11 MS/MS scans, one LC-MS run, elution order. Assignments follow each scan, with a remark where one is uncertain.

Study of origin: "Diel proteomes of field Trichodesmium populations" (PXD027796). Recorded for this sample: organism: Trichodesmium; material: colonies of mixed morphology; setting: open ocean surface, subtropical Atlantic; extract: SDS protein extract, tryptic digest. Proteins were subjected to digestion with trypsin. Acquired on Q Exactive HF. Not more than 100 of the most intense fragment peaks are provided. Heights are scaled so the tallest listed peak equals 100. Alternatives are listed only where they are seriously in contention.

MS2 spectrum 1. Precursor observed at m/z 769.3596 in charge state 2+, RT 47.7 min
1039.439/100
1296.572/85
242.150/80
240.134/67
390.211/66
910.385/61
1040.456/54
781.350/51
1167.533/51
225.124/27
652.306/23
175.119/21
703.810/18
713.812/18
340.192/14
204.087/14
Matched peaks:
175.119  y1
390.211  y3
652.306  y5
781.350  y6
910.385  y7
1039.439  y8
1167.533  y9
1296.572  y10
242.150  b2
703.810  y11-H2O^2
225.124  b2-NH3
Candidate: IQEKEEEFDNTR, leaning, 80%; or LQEKEEEFDNTR, doubtful, 15%
I/L variants: identical fragment masses.
Observed mass: 1536.705 Da

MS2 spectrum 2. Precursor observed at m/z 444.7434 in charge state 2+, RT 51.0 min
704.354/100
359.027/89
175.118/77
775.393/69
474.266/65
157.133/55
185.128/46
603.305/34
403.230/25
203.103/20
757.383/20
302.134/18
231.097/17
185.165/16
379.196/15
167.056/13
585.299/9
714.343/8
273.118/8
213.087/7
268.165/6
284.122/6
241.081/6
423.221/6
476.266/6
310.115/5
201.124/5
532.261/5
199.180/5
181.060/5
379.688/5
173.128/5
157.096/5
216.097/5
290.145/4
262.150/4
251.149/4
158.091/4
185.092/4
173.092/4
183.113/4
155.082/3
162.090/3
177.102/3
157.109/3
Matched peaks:
175.118  y1
290.145  y2
403.230  y3
474.266  y4
603.305  y5
704.354  y6
775.393  y7
185.128  b2
157.109  y1-H2O
158.091  y1-NH3
273.118  y2-NH3
585.299  y5-H2O
757.383  y7-H2O
379.196  y7-H2O^2
379.688  y7-NH3^2
268.165  b3-H2O
157.133  a2
155.082  int. AT-H2O
173.092  int. AT
203.103  int. TE-CO
213.087  int. TE-H2O
231.097  int. TE
284.122  int. ATE-H2O
302.134  int. ATE
Candidate: IATEALDR, confident, 99%
Mass error: +1.1 ppm
Intensity explained: 75%
Observed mass: 887.472 Da

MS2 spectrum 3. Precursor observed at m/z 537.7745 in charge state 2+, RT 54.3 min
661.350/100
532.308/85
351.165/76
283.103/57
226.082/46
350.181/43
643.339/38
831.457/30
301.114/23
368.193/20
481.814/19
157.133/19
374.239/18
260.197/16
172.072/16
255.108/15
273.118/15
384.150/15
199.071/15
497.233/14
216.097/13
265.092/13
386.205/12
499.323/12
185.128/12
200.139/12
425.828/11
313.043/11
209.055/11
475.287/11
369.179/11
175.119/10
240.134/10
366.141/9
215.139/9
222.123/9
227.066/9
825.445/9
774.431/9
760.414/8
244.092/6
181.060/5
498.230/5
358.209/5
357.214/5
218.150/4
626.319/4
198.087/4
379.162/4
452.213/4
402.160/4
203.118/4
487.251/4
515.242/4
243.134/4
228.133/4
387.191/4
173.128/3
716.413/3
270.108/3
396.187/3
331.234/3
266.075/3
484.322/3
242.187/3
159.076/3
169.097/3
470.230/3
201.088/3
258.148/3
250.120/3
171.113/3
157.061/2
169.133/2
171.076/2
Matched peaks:
260.197  y2
374.239  y3
475.287  y4
532.308  y5
661.350  y6
774.431  y7
831.457  y8
244.092  b2
301.114  b3
242.187  y2-H2O
357.214  y3-NH3
258.148  y5-NH3^2
643.339  y6-H2O
226.082  b2-H2O
227.066  b2-NH3
283.103  b3-H2O
396.187  b4-H2O
216.097  a2
273.118  a3
159.076  int. GT
171.113  int. GI
172.072  int. NG
200.139  int. NL-CO
215.139  int. IE-CO
228.133  int. NL
243.134  int. IE
386.205  int. GTNL
402.160  int. EGTN
Candidate: ENGIEGTNLK, confident, 99%
Mass error: -0.8 ppm
Intensity explained: 55%
Observed mass: 1073.534 Da

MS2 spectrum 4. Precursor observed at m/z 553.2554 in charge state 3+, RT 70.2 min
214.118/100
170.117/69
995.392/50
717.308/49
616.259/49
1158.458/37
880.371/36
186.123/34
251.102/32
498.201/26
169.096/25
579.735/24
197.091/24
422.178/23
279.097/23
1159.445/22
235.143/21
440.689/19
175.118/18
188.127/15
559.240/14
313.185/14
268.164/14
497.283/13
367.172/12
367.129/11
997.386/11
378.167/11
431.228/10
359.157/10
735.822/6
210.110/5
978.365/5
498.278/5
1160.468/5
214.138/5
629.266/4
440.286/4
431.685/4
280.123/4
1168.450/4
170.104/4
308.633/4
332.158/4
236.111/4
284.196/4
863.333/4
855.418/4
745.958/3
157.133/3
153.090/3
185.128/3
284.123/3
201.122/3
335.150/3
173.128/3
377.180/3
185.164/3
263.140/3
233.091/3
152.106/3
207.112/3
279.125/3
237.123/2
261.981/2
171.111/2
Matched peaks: no ion series assigned
Candidate: unidentified
Observed mass: 1656.744 Da

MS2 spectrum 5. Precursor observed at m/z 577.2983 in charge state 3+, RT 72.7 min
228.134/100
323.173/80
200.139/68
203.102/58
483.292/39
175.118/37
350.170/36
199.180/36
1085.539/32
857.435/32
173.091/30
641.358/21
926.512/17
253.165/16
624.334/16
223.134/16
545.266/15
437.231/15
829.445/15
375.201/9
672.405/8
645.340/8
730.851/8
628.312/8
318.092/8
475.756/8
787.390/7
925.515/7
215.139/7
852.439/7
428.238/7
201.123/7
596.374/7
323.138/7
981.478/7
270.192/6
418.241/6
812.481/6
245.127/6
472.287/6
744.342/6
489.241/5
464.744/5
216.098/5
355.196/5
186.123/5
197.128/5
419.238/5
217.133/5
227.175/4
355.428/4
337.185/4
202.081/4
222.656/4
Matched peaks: no ion series assigned
Candidate: none found
Observed mass: 1728.873 Da

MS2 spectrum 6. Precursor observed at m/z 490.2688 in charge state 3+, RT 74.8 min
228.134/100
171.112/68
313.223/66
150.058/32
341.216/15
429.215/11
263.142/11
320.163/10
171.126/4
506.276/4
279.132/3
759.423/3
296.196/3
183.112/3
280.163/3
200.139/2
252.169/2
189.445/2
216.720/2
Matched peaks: no ion series assigned
Candidate: unknown
Observed mass: 1467.785 Da

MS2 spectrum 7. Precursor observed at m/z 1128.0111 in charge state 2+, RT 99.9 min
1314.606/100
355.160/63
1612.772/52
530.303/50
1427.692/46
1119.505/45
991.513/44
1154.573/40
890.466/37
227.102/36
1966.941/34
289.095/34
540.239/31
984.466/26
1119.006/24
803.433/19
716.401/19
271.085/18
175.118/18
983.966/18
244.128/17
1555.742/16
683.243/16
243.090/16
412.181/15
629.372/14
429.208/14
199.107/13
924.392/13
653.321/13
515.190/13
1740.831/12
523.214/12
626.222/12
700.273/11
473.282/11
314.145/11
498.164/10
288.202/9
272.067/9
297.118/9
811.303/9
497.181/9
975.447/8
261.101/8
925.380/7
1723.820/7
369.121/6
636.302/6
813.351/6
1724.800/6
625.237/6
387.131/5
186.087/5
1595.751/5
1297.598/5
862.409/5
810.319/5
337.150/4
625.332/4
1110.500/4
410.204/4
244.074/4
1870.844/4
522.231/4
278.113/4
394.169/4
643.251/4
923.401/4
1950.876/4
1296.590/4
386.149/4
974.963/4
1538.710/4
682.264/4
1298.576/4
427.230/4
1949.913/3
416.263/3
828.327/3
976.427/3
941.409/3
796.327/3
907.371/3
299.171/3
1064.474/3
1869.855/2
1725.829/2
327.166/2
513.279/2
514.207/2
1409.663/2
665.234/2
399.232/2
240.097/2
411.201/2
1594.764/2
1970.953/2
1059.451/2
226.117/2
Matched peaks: no ion series assigned
Candidate: no peptide assigned
Observed mass: 2254.008 Da

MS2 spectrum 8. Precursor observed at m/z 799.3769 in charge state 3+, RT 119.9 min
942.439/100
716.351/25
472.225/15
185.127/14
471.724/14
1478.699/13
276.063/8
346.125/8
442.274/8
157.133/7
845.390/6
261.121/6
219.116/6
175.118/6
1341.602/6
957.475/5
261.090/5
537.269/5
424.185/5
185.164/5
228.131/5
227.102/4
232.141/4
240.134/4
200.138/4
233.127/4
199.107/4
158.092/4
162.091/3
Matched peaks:
175.118  y1
232.141  y2
442.274  y4
716.351  y6
845.390  y7
942.439  y8
471.724  y8^2
1478.699  y12
185.127  b2
1341.602  b11
158.092  y1-NH3
157.133  a2
199.107  int. PE-CO
227.102  int. PE
233.127  int. PY-CO
261.090  int. EM
261.121  int. PY
346.125  int. SEE
424.185  int. PYY
537.269  int. PYYI
472.225  y8^2 isotope
Candidate: LASEEMEKPYYIPENC(+57.02)PIGR, fairly confident, 90%
Mass error: -4.1 ppm
Intensity explained: 87%
Observed mass: 2395.109 Da

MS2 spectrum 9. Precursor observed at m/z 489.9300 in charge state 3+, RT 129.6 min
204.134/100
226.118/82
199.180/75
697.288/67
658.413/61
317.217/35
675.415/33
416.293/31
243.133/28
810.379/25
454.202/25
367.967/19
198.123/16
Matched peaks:
204.134  y2
317.217  y3
416.293  y4
658.413  y6
454.202  b5
697.288  b7
810.379  b8
243.133  int. LE
Candidate: TGSHAQDILEVIGK, fairly confident, 90%
Mass error: -3.2 ppm
Intensity explained: 62%
Observed mass: 1466.768 Da

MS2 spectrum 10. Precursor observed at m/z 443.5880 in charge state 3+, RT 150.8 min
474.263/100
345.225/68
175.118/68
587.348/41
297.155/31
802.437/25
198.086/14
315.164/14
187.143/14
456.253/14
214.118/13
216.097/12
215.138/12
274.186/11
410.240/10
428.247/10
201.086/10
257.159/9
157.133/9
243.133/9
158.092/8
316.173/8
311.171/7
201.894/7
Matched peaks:
175.118  y1
274.186  y2
345.225  y3
474.263  y4
587.348  y5
802.437  y8
214.118  b2
315.164  b3
428.247  b4
158.092  y1-NH3
257.159  y2-NH3
456.253  y4-H2O
297.155  b3-H2O
410.240  b4-H2O
187.143  int. TL-CO
198.086  int. NT-H2O
201.086  int. EA
215.138  int. TL
216.097  int. NT
243.133  int. LE
Candidate: VNTLVGSALEAVR, confident, 99%
Mass error: -2.9 ppm
Intensity explained: 94%
Observed mass: 1327.742 Da

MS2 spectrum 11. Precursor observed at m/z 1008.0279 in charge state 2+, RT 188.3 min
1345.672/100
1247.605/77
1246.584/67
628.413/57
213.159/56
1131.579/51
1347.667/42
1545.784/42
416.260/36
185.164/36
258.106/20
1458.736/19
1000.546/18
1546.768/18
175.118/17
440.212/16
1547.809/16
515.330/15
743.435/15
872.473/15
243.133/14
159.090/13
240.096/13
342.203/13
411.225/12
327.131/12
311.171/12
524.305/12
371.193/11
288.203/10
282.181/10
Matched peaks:
175.118  y1
288.203  y2
416.260  y3
515.330  y4
628.413  y5
743.435  y6
872.473  y7
1000.546  y8
1545.784  y13
213.159  b2
342.203  b3
185.164  a2
371.193  int. LEQ
Candidate: VLEQAVIDM(+15.99)QEDLVQLR, confident, 99%
Mass error: +0.4 ppm
Intensity explained: 39%
Observed mass: 2014.041 Da